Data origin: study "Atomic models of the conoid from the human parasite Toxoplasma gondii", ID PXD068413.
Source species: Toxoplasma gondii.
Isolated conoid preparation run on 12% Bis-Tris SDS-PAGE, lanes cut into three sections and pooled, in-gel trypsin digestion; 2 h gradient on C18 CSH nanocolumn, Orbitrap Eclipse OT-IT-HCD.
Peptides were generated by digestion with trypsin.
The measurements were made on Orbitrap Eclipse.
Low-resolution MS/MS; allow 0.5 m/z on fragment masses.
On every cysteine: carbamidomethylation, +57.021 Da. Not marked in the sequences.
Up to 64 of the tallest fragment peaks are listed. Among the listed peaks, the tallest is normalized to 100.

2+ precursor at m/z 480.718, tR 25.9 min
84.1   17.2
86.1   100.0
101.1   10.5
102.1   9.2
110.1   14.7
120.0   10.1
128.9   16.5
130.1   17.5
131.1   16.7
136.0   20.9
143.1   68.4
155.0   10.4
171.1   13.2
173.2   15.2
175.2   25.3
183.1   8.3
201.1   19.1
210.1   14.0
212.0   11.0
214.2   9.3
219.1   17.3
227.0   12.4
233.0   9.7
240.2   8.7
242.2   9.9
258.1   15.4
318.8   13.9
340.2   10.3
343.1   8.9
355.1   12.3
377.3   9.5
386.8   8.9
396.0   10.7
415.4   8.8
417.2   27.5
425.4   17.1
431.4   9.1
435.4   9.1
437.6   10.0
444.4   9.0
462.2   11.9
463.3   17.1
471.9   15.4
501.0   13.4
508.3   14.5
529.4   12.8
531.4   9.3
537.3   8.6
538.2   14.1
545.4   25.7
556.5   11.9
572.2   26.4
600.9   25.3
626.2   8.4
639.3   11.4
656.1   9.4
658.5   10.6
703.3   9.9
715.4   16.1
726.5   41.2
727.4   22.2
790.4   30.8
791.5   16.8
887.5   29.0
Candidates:
1. GLSMM[Oxidation]SYR (low, 50%)
2. GLSM[Oxidation]MSYR (low, 50%)
The fragments leave the site open.
Protein match: Uncharacterized protein (TGME49_252630, A0A125YXK6)
Residues: 34-41
Precursor neutral mass: 959.421 Da
Explained peaks for the leading candidate:
86.1: imm. L/I
143.1: a2+
790.4: y6+
572.2: y4+
175.2: y1+
136.0: imm. Y
425.4: y3+
791.5: y6+ 13C
471.9: prec-H2O++
258.1: b3+
171.1: b2+
703.3: y5+
240.2: b3-H2O+